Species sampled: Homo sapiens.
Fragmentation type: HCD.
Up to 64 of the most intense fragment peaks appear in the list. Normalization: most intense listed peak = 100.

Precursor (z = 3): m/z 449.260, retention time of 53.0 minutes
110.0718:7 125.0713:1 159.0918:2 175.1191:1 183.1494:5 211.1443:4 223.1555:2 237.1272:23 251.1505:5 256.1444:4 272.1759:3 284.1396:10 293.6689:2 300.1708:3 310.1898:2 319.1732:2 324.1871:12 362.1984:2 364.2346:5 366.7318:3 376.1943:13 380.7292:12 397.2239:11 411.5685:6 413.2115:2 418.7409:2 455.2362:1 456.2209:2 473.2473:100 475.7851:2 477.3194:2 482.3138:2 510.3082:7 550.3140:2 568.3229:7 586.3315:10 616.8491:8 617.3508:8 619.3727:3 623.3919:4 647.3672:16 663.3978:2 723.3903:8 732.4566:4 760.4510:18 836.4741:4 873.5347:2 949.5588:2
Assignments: y1 +R = 175.1191; y3 +SG = 319.1732; y4 +G = 376.1943; y5 +P = 473.2473; y5++ = 237.1272; y6 +L = 586.3315; y6++ = 293.6689; y7 +H = 723.3903; y7++ = 362.1984; y8 +L = 836.4741; y8++ = 418.7409; y9 +L = 949.5588; y10++ +W = 568.3229; y11++ +P = 616.8491; y11+++ = 411.5685; b2 +IP = 211.1443; b3 +W = 397.2239; b4 +L = 510.3082; b5 +L = 623.3919; b6 +H = 760.4510; b6++ = 380.7292; b7 +L = 873.5347; y5-H2O = 455.2362; y5-NH3 = 456.2209; a2 = 183.1494; a4 = 482.3138; a6 = 732.4566; int(LH-CO) = 223.1555; int(LH) = 251.1505; int(PW-CO) = 256.1444; int(WL-CO) = 272.1759; int(PW) = 284.1396; int(WL) = 300.1708; int(LLH) = 364.2346; int(LLHL) = 477.3194; int(WLLH) = 550.3140; int(PWLLH) = 647.3672; immonium H = 110.0718; immonium W = 159.0918; y11++ isotope = 617.3508
What it could be:
1. IPWLLHLPGSGR 90%
Chemical formula: C64H100N18O14
Explained intensity: 92%
Bonds covered: 10 of 11
Order taken from the database: S10-G11